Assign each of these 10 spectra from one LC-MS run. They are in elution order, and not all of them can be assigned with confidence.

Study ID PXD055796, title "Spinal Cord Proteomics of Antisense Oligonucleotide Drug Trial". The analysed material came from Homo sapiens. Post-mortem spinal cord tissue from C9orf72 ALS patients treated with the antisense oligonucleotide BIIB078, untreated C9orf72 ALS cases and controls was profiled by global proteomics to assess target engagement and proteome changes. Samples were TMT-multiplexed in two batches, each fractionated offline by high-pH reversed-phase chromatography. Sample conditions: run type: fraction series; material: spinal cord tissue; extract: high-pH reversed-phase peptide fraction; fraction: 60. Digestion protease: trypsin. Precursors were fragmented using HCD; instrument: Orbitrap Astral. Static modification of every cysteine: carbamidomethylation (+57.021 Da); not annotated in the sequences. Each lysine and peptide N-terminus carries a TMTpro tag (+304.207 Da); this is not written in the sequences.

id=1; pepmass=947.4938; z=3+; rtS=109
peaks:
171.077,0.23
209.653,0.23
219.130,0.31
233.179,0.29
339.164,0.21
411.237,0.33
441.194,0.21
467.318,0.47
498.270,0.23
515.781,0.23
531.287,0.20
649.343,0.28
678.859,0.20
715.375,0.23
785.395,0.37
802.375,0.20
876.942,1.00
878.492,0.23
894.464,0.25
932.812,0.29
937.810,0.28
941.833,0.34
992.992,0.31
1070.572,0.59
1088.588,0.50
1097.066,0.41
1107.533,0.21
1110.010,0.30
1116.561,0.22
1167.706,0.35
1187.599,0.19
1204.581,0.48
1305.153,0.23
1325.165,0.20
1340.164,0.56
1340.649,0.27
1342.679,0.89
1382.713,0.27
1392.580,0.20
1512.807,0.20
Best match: GETGPAGRP(+15.99)GEVGPP(+15.99)GPP(+15.99)GP(+15.99)AGEK, long shot
Observed mass: 2839.460 Da
Assignments:
411.237 → y5^2
878.492 → y6
1088.588 → y8
649.343 → b4
515.781 → b8^2
876.942 → b16^2
1070.572 → y8-H2O
1116.561 → y21-NH3^2

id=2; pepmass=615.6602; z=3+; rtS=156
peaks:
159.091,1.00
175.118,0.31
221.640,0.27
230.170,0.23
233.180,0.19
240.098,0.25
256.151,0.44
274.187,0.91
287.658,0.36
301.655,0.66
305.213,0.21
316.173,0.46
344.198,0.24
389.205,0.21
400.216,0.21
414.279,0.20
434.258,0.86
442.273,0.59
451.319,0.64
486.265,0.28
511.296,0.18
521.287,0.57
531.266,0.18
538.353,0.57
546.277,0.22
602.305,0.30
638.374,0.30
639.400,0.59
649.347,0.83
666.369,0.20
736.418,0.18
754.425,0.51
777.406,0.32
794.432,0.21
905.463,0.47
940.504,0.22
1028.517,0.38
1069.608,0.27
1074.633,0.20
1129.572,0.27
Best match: no confident match
Observed mass: 1843.959 Da

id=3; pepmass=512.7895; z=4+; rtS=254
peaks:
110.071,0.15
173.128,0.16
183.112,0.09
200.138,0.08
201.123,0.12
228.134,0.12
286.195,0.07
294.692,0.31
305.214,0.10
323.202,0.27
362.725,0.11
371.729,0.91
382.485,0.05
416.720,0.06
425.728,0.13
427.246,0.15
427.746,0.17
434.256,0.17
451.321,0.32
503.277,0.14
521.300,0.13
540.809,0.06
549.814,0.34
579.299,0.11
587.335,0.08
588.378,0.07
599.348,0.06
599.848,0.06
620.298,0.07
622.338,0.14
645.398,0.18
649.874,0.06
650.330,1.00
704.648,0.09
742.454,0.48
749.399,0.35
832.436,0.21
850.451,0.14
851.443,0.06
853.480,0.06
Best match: ESEVTVGGLEPGHK isolated at M+1, near certain
Backbone bonds with an ion: 10 of 13
Observed mass: 2047.129 Da (M+1 peak)
Assignments:
451.321 → y1
588.378 → y2
294.692 → y2^2
645.398 → y3
323.202 → y3^2
742.454 → y4
371.729 → y4^2
521.300 → y7^2
549.814 → y8^2
599.348 → y9^2
649.874 → y10^2
434.256 → b1
650.330 → b3
749.399 → b4
850.451 → b5
853.480 → y5-H2O
427.246 → y5-H2O^2
540.809 → y8-H2O^2
503.277 → b2-H2O
832.436 → b5-H2O
622.338 → a3
173.128 → internal VT-CO
183.112 → internal VT-H2O
201.123 → internal VT
228.134 → internal GGL
110.071 → Imm-H
305.214 → cleaved tag
427.746 → y5-H2O^2 13C
599.848 → y9^2 13C

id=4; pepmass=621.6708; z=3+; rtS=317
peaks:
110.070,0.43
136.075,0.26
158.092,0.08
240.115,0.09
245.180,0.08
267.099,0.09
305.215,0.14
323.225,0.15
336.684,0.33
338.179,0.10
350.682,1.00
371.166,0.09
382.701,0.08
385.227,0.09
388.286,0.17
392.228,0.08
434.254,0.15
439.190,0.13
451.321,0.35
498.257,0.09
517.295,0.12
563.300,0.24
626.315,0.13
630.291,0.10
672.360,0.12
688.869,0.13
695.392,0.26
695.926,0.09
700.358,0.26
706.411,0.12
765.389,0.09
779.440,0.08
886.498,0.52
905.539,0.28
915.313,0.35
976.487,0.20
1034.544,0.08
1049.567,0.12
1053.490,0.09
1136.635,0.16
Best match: EEHIYPTIIGTER isolated at M+1, toss-up
Observed mass: 1861.991 Da (M+1 peak)
Assignments:
886.498 → y8
1049.567 → y9
434.254 → b1
563.300 → b2
700.358 → b3
350.682 → b3^2
158.092 → y1-NH3
672.360 → a3
110.070 → Imm-H
136.075 → Imm-Y
305.215 → cleaved tag

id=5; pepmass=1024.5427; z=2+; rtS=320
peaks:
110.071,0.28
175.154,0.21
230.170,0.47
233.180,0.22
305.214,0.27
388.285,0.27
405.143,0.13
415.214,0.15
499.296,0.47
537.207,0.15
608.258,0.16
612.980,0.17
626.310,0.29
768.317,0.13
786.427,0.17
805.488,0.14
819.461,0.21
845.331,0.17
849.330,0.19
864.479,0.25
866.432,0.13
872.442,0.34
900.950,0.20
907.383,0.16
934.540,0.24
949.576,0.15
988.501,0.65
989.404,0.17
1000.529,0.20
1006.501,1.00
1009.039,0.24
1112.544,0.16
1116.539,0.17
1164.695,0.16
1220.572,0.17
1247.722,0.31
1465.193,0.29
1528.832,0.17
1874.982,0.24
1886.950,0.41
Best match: GLESQIQSDDYGK, toss-up
Observed mass: 2047.071 Da
Assignments:
786.427 → y4
988.501 → y6
1116.539 → y7
819.461 → b5
305.214 → cleaved tag

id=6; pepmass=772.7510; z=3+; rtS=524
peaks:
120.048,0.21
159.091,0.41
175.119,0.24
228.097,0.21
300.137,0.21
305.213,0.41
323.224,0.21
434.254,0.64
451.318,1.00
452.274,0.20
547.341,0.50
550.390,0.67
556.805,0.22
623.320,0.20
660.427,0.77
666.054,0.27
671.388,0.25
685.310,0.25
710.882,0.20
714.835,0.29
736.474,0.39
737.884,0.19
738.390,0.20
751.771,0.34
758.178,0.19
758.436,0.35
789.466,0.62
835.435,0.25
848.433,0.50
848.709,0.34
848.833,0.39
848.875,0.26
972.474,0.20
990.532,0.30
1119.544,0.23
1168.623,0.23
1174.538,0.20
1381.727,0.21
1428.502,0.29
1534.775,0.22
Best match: ELIEN(+0.98)SRDDTTWVK isolated at M+1, very likely
Backbone bonds with an ion: 8 of 13
Observed mass: 2315.231 Da (M+1 peak)
Assignments:
451.318 → y1
550.390 → y2
736.474 → y3
1168.623 → y7
434.254 → b1
547.341 → b2
660.427 → b3
789.466 → b4
623.320 → b8-NH3^2
159.091 → Imm-W
305.213 → cleaved tag

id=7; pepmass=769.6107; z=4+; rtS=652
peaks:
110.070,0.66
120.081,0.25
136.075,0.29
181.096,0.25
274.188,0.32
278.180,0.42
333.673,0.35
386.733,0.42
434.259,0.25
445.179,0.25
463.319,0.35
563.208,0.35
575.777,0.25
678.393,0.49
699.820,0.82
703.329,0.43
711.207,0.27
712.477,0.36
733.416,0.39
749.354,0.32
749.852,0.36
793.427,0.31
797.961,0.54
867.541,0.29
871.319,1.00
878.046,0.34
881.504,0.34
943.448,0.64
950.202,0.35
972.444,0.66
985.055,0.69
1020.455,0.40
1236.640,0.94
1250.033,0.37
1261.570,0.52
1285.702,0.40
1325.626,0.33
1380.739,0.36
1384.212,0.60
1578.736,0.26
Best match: EYWDYEAHVPSWGNQDDYQLVR isolated at M+1, likely; alternatively EYWDYEAHVPSWGN(+0.98)QDDYQLVR, long shot
Observed mass: 3074.414 Da (M+1 peak)
Assignments, taking the likeliest candidate:
274.188 → y2
678.393 → y5
793.427 → y6
575.777 → y9^2
434.259 → b1
1261.570 → b7
699.820 → b8^2
749.354 → b9^2
110.070 → Imm-H
136.075 → Imm-Y
749.852 → b9^2 13C

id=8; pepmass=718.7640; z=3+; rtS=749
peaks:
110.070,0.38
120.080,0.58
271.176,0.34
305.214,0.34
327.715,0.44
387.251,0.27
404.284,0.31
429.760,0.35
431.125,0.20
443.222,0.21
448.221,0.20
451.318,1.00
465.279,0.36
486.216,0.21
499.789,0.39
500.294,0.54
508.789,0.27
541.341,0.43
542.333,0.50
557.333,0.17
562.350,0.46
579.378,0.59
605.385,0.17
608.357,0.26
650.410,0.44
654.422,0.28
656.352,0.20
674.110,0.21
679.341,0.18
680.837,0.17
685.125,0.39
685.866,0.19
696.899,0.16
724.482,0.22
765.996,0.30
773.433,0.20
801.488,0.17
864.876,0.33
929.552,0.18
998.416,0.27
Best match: VHLFGASLGGFLAQK isolated at M+1, near certain
Backbone bonds with an ion: 10 of 14
Observed mass: 2153.270 Da (M+1 peak)
Assignments:
451.318 → y1
579.378 → y2
650.410 → y3
404.284 → b1
541.341 → b2
271.176 → b2^2
654.422 → b3
327.715 → b3^2
801.488 → b4
429.760 → b5^2
929.552 → b6
465.279 → b6^2
508.789 → b7^2
562.350 → y2-NH3
499.789 → b7-H2O^2
110.070 → Imm-H
120.080 → Imm-F
305.214 → cleaved tag
500.294 → b7-H2O^2 13C

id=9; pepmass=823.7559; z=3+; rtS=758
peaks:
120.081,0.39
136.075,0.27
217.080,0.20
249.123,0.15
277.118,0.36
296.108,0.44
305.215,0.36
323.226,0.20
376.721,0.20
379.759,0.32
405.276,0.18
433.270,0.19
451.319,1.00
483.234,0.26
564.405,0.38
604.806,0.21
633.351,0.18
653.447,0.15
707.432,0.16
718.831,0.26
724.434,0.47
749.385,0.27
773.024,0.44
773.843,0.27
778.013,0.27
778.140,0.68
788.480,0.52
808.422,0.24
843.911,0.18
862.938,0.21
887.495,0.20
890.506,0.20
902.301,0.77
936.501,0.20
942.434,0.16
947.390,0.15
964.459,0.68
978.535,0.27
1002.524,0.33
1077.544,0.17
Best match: QAEDSELFELDYCLK isolated at M+1, near certain
Backbone bonds with an ion: 9 of 14
Observed mass: 2468.246 Da (M+1 peak)
Assignments:
451.319 → y1
564.405 → y2
724.434 → y3
887.495 → y4
1002.524 → y5
433.270 → b1
633.351 → b3
964.459 → b6
1077.544 → b7
808.422 → y10-H2O^2
405.276 → a1
120.081 → Imm-F
136.075 → Imm-Y
305.215 → cleaved tag

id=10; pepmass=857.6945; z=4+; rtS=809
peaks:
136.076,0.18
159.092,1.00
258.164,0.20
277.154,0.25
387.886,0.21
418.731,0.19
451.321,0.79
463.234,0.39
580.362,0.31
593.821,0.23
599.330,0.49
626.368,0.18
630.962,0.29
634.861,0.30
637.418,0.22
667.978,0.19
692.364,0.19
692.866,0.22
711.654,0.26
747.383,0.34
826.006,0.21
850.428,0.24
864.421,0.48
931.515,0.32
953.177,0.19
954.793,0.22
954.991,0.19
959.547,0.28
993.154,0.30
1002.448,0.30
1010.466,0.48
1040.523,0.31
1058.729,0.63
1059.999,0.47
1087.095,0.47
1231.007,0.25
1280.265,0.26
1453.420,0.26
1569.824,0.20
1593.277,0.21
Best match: SKDEEADNDN(+0.98)YEVLFNLEELK, toss-up; alternatively SKDEEADN(+0.98)DNYEVLFNLEELK, long shot
Observed mass: 3426.749 Da
Assignments, taking the likeliest candidate:
451.321 → y1
599.330 → b5^2
634.861 → b6^2
692.364 → b7^2
864.421 → b10^2
1010.466 → b12^2
1059.999 → b13^2
136.076 → Imm-Y
692.866 → b7^2 13C